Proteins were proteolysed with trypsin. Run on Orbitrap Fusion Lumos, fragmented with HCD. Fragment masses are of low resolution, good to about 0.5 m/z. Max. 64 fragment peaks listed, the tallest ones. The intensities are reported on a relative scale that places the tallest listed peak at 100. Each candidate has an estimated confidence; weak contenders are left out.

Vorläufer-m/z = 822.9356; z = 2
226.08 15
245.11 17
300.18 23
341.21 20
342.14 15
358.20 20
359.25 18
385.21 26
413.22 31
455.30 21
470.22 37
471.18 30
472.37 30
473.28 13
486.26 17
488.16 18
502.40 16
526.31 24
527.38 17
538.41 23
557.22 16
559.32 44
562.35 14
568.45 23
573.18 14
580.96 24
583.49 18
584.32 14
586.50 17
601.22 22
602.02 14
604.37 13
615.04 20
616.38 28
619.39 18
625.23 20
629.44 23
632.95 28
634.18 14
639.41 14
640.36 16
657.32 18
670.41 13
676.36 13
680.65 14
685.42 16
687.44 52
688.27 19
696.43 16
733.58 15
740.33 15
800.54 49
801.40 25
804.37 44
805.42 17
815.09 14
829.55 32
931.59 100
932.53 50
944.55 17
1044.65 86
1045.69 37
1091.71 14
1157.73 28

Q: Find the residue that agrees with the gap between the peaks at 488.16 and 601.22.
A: With a residue mass of 113.08, leucine or isoleucine (L/I) matches the gap of 113.06.

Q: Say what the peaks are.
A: {"502.40": "y4+", "616.38": "y5+", "687.44": "y6+", "800.54": "y7+", "931.59": "y8+", "1044.65": "y9+", "1157.73": "y10+", "488.16": "b4+", "601.22": "b5+", "670.41": "y6-NH3+", "226.08": "b2-H2O+", "341.21": "b3-H2O+", "470.22": "b4-H2O+", "696.43": "b6-H2O+", "573.18": "a5+", "688.27": "y6+ iso1", "801.40": "y7+ iso1", "932.53": "y8+ iso1", "1045.69": "y9+ iso1"}

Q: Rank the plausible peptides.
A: ENDELIMLANTIIR, almost certain